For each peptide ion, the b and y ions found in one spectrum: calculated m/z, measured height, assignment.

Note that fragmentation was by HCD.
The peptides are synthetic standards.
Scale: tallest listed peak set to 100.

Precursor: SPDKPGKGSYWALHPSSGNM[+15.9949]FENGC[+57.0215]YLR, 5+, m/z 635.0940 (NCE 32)
> 175.119 33 "y1";
> 185.092 16 "b2";
> 288.203 10 "y2";
> 300.119 9 "b3";
> 306.152 5 "y4^2";
> 391.684 4 "y6^2";
> 428.214 14 "b4";
> 451.266 19 "y3";
> 508.925 4 "b14^3";
> 509.254 11 "b10^2";
> 570.286 4 "b16^3";
> 582.288 9 "b6";
> 599.297 8 "b17^3";
> 602.293 9 "b11^2";
> 611.297 17 "y4";
> 618.304 23 "b18^3";
> 637.812 8 "b12^2";
> 656.318 100 "b19^3";
> 668.318 48 "y5";
> 694.354 8 "b13^2";
> 705.330 37 "b20^3";
> 762.883 24 "b14^2";
> 782.361 84 "y6";
> 911.404 26 "y7";
> 926.952 7 "b18^2";
> 983.974 25 "b19^2";
> 1057.492 7 "b20^2";
> 1058.472 9 "y8"

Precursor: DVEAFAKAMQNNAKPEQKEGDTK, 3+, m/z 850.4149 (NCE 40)
> 147.113 25 "y1";
> 215.103 100 "b2";
> 248.160 58 "y2";
> 344.145 91 "b3";
> 363.187 5 "y3";
> 415.182 43 "b4";
> 420.209 25 "y4";
> 516.254 4 "y9^2";
> 549.251 27 "y5";
> 562.251 8 "b5";
> 633.288 5 "b6";
> 677.346 23 "y6";
> 805.405 12 "y7";
> 832.420 12 "b8";
> 934.448 6 "y8";
> 963.460 4 "b9";
> 1031.500 64 "y9";
> 1159.595 9 "y10"

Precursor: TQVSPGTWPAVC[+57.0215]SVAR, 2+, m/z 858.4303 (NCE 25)
> 175.119 1 "y1";
> 230.114 63 "b2";
> 246.156 2 "y2";
> 329.182 33 "b3";
> 345.224 1 "y3";
> 416.214 46 "b4";
> 430.226 1 "y8^2";
> 432.257 3 "y4";
> 513.267 3 "b5";
> 523.266 1 "y9^2";
> 570.288 3 "b6";
> 592.287 13 "y5";
> 650.827 81 "y12^2";
> 671.336 11 "b7";
> 691.356 4 "y6";
> 694.343 47 "y13^2";
> 743.877 12 "y14^2";
> 762.393 3 "y7";
> 807.906 1 "y15^2";
> 857.415 27 "b8";
> 859.445 94 "y8";
> 1025.505 1 "b10";
> 1045.525 28 "y9";
> 1124.573 3 "b11";
> 1146.572 5 "y10";
> 1203.594 7 "y11";
> 1300.647 100 "y12";
> 1387.679 34 "y13";
> 1486.747 14 "y14"

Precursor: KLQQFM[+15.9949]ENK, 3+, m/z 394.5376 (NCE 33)
> 147.113 79 "y1";
> 185.626 3 "b3^2";
> 242.186 66 "b2";
> 261.156 100 "y2";
> 269.121 4 "y4^2";
> 342.655 6 "y5^2";
> 370.245 78 "b3";
> 390.198 50 "y3";
> 498.303 39 "b4";
> 537.234 89 "y4";
> 645.372 10 "b5";
> 684.302 19 "y5"

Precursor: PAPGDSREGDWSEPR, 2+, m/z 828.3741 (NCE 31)
> 169.097 8 "b2";
> 175.119 11 "y1";
> 272.172 100 "y2";
> 401.214 2 "y3";
> 438.198 3 "b5";
> 488.246 3 "y4";
> 566.263 2 "y9^2";
> 609.779 95 "y10^2";
> 667.292 3 "y11^2";
> 674.326 67 "y5";
> 681.331 3 "b7";
> 744.329 32 "y13^2";
> 779.848 6 "y14^2";
> 789.353 2 "y6";
> 810.374 9 "b8";
> 846.374 7 "y7";
> 975.417 6 "y8";
> 982.422 59 "b10";
> 1168.502 2 "b11";
> 1218.550 3 "y10";
> 1255.534 2 "b12";
> 1384.576 45 "b13";
> 1481.629 3 "b14"